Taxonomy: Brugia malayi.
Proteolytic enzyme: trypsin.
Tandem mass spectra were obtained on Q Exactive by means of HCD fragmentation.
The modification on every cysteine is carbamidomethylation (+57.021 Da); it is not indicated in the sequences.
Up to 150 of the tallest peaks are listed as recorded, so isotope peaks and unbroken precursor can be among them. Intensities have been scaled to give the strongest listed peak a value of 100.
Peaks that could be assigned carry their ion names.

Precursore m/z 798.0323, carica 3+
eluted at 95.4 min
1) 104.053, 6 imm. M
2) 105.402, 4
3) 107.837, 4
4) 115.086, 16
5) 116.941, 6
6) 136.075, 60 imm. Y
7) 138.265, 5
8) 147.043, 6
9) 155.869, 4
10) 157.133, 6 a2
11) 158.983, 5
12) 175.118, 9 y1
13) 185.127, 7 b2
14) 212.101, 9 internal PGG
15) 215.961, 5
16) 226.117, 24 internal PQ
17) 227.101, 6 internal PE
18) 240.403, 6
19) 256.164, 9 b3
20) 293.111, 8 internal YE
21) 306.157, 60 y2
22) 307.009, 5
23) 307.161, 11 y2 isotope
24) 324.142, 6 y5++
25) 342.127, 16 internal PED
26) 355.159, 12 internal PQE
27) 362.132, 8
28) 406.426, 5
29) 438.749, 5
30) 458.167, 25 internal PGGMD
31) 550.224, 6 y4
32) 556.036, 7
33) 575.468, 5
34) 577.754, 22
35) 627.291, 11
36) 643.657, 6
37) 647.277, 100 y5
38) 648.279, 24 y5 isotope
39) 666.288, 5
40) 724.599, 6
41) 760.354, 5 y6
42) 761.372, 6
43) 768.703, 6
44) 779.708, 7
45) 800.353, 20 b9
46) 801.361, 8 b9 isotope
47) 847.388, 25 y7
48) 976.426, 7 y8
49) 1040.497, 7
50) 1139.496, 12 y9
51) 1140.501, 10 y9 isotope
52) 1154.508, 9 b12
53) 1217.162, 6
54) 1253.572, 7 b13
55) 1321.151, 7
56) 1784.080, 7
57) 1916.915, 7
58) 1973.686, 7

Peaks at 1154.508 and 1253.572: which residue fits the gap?
Delta = 99.064; match: valine (V) (residue mass 99.068).

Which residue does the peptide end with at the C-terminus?
R, that is, arginine.

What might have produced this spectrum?
IAASPGGMDPQEVYESLPEDMR
ID confidence: firm